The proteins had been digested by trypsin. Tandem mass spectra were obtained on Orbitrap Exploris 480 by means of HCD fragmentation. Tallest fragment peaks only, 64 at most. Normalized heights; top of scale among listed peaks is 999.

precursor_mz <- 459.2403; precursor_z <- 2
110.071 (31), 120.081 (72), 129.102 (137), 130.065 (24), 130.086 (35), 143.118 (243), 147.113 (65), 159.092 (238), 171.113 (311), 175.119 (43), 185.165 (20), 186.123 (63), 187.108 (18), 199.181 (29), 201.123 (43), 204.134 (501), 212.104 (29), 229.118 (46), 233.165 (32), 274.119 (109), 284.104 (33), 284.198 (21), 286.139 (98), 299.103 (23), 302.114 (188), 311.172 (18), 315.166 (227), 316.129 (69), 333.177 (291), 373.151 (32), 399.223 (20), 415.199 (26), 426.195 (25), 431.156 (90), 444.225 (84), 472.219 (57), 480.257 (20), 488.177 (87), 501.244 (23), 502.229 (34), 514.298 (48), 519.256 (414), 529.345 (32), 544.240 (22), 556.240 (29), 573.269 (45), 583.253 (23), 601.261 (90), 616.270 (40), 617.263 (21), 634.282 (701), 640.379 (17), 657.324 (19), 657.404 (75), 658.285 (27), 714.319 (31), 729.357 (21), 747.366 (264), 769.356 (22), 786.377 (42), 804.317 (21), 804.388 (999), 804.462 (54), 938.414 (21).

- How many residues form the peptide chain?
  Peptide length = 8 residues.

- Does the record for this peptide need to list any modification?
  Nope.

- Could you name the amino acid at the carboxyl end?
  K (lysine).

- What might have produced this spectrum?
  LGIDWEGK [confident]

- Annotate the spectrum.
  y7	804.388
y5	634.282
y2	204.134
y4	519.256
b2	171.113
y3	333.177
y6	747.366
a2	143.118
immonium W	159.092
y3-H2O	315.166
internal-DW	302.114
y1-H2O	129.102
internal-DW-CO	274.119
internal-GID	286.139
internal-DWE	431.156
internal-DWEG	488.177
internal-WE	316.129
y1	147.113
y2-H2O	186.123
internal-GIDW	472.219
internal-ID	229.118
internal-ID-CO	201.123
y7-H2O	786.377
y5-H2O	616.270
y1-NH3	130.086
y4-NH3	502.229
internal-WEG	373.151
internal-IDW	415.199
y4-H2O	501.244
internal-IDWE	544.240
b3	284.198
y6-H2O	729.357
b4	399.223
y2-NH3	187.108